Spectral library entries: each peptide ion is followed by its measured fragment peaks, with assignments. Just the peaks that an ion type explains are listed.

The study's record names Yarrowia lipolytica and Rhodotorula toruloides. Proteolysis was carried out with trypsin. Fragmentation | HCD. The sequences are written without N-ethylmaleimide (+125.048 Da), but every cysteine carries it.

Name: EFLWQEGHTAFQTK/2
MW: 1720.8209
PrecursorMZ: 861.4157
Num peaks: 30
129.10 95 y1-H2O
147.11 162 y1
159.09 481 imm W
248.16 424 y2
249.12 400 a2
259.11 101 b2-H2O
277.12 953 b2
315.14 99 internal-WQ
359.19 108 y3-NH3
372.19 186 b3-H2O
390.20 512 b3
558.27 127 b4-H2O
594.32 242 y5
657.82 144 y11-H2O 2+
658.31 117 y11-NH3 2+
666.82 787 y11 2+
695.37 306 y6
723.36 495 y12 2+
796.90 125 y13 2+
832.43 237 y7
833.38 124 b6
852.41 999 p-H2O 2+
889.45 715 y8
1018.49 830 y9
1128.52 265 b9
1129.52 405 y10-NH3
1146.55 729 y10
1332.63 639 y11
1346.62 202 b11
1474.67 175 b12
Probability correct: 0.99

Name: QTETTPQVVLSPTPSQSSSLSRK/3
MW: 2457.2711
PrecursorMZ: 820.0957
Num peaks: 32
185.09 74 internal-SP
226.12 87 internal-PQ
230.11 53 b2
325.19 84 internal-PQV
424.25 65 internal-PQVV
537.34 55 internal-PQVVL
538.79 201 y10 2+
543.24 54 b5-H2O
637.84 180 y12 2+
681.35 197 y13 2+
737.89 103 y14 2+
768.35 46 b7-H2O
787.43 165 y15 2+
814.09 520 p-H2O 3+
836.96 99 y16 2+
867.42 91 b8-H2O
885.43 40 b8
900.99 39 y17 2+
940.52 51 y18-H2O 2+
949.52 999 y18 2+
966.49 68 b9-H2O
1000.04 145 y19 2+
1050.57 105 y20 2+
1076.57 187 y10
1079.57 49 b10-H2O
1115.09 185 y21 2+
1165.61 57 y22 2+
1166.60 40 b11-H2O
1274.67 363 y12
1361.70 212 y13
1474.78 118 y14
1573.85 57 y15
Probability correct: 0.99

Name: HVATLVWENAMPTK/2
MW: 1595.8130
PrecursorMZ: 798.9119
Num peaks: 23
110.07 312 imm H
147.11 69 y1
209.14 552 a2
237.13 679 b2
290.16 114 b3-H2O
308.17 71 b3
345.21 464 y3
391.21 88 b4-H2O
409.21 103 b4
476.25 83 y4
522.30 91 b5
621.36 171 b6
661.32 75 y6
789.90 73 p-H2O 2+
790.37 88 y7
976.44 222 y8
1075.51 232 y9
1121.56 124 b10
1188.58 170 y10
1234.59 79 b11-H2O
1252.60 204 b11
1289.64 191 y11
1360.67 999 y12
Probability correct: 0.99

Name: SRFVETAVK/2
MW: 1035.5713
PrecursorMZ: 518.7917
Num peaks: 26
129.10 261 y1-H2O
130.09 236 y1-NH3
147.11 541 y1
227.11 64 b2-NH3
228.17 25 y2-H2O
244.14 36 b2
246.18 194 y2
317.22 33 y3
351.68 37 b6-H2O 2+
360.69 52 b6 2+
374.18 31 b3-NH3
387.20 130 b7-H2O 2+
396.21 101 b7 2+
418.26 129 y4
509.79 119 p-H2O 2+
510.28 52 p-NH3 2+
547.31 31 y5
591.32 24 a5
619.32 208 b5
702.36 66 b6-H2O
720.37 196 b6
763.41 165 a7
791.40 999 b7
793.44 91 y7
862.48 349 a8
890.47 875 b8
Probability correct: 0.99